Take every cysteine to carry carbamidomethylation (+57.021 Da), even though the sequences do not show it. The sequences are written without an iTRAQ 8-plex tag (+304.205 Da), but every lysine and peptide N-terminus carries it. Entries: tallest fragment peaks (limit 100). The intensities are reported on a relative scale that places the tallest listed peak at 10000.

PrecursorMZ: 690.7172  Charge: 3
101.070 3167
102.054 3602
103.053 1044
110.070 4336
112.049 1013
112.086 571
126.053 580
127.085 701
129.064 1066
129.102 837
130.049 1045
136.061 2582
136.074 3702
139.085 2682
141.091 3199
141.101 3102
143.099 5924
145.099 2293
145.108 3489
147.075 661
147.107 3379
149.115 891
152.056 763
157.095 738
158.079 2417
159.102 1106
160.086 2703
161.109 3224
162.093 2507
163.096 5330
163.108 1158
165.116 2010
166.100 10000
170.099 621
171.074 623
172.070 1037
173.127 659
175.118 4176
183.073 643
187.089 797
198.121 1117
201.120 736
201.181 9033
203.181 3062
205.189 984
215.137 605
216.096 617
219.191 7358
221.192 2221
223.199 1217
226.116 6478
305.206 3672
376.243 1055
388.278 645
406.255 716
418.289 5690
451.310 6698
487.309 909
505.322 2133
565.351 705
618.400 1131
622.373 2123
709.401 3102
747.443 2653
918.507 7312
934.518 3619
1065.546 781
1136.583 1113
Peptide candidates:
  LSLEGNFAPQSGNK	secure, 99%
Calculated monoisotopic mass: 2069.1367 Da
Error: -3.3 ppm
Intensity explained: 28%
Source protein: Voltage-dependent anion-selective channel (porin, Q94920)
Location: 96-109
Species: Drosophila melanogaster
Measured neutral mass: 2069.130 Da
Interpreted peaks: 918.507 (b6), 451.310 (y1), 418.289 (b1), 305.206 (whole tag), 934.518 (y6), 102.054 (Imm-E), 101.070 (Imm-Q), 709.401 (y4), 747.443 (b4), 505.322 (b2), 622.373 (y3), 618.400 (b3), 487.309 (b2-H2O), 565.351 (y2)

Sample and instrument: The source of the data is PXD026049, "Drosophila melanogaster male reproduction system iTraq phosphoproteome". Sample origin: Drosophila melanogaster. Conditions of this sample: material: male reproductive system (testis, accessory gland, ejaculatory duct, ejaculatory bulb); extract: TiO2 phosphopeptide enrichment; mixed conditions: Wolbachia wMel-infected and uninfected males, 3 replicates each. The peptides result from digestion with trypsin. Instrument used: Q Exactive HF. Fragmentation used: HCD.